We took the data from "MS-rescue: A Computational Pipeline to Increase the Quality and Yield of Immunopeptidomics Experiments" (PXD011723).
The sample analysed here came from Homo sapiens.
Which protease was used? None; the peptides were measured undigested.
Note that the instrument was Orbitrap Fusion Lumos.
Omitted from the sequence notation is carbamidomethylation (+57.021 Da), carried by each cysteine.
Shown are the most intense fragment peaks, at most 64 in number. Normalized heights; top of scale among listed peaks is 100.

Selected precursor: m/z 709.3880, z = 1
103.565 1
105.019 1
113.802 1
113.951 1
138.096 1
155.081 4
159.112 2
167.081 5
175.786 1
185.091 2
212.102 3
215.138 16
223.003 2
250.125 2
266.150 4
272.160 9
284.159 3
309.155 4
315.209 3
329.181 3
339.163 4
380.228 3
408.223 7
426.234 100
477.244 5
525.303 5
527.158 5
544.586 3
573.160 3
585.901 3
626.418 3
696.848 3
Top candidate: SPVPPNV, probability 0.65; PSVPPAAA, probability 0.10
What each peak is (top candidate):
329.181,y3
426.234,y4
525.303,y5
185.091,b2
284.159,b3
408.223,y4-18
212.102,int. PN
309.155,int. PPN